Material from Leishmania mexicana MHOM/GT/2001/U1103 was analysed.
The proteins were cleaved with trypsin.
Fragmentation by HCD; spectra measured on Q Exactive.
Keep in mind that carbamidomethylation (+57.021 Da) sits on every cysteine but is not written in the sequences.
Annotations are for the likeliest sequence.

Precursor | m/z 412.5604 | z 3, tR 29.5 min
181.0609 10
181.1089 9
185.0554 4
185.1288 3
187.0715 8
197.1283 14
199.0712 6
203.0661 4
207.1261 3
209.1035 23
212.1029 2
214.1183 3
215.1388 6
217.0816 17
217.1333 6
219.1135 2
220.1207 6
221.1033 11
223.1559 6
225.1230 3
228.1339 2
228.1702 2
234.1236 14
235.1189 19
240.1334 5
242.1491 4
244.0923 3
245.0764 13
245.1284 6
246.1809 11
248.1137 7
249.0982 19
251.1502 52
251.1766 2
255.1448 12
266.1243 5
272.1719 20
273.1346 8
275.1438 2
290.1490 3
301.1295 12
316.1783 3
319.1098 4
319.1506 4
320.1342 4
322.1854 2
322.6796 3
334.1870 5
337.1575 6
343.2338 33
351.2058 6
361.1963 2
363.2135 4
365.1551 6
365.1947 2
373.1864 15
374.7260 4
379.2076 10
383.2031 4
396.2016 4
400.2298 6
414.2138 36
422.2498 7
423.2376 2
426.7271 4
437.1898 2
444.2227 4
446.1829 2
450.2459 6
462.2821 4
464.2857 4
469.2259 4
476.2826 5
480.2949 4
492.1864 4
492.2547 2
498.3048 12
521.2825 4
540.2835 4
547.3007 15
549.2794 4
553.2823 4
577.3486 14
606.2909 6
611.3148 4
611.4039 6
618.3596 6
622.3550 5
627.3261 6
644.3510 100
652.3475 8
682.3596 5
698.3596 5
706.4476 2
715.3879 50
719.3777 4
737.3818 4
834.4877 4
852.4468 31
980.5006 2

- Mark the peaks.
  272.1719 -> y(2)+ +PR, 400.2298 -> y(3)+ +Q, 547.3007 -> y(4)+ +F, 644.3510 -> y(5)+ +P, 322.6796 -> y(5)++, 715.3879 -> y(6)+ +A, 852.4468 -> y(7)+ +H, 426.7271 -> y(7)++, 980.5006 -> y(8)+ +Q, 521.2825 -> b(5)+, 255.1448 -> y(2)-NH3+, 383.2031 -> y(3)-NH3+, 627.3261 -> y(5)-NH3+, 698.3596 -> y(6)-NH3+, 228.1702 -> a(3)+, 373.1864 -> int PFQ, 379.2076 -> int LQH, 444.2227 -> int APFQ, 450.2459 -> int ALQH

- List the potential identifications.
  AALQHAPFQPR
Est. probability: 99%

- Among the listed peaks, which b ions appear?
  b5.

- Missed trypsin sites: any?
  None.